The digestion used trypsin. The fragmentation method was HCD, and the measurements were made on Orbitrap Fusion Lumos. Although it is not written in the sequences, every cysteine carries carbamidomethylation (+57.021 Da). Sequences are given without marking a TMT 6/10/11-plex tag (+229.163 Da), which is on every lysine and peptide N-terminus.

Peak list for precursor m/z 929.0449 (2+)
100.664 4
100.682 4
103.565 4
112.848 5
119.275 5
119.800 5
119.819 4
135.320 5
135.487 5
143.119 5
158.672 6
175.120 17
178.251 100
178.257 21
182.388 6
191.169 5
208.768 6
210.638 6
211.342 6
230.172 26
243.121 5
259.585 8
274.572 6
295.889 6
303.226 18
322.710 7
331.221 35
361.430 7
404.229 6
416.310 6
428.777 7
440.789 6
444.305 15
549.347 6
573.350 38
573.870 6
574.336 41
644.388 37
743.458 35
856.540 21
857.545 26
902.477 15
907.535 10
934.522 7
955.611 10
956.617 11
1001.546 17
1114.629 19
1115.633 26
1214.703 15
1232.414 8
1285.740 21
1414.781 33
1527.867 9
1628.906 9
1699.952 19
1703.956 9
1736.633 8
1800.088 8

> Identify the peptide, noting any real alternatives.
TIEAVLVAAADAVSAAR - firm, 99%

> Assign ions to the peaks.
175.120,y1
230.172,intact tag
303.226,a1
331.221,b1
404.229,y4
416.310,a2
444.305,b2
573.350,b3
574.336,y6
644.388,b4
743.458,b5
856.540,b6
902.477,y10
955.611,b7
956.617,b7 iso1
1001.546,y11
1114.629,y12
1115.633,y12 iso1

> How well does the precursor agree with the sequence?
The mass error is +9.8 ppm, as the calculated m/z is 929.0358.

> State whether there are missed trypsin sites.
Missed sites: 0.

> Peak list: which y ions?
y1, y4, y6, y10, y11 and y12.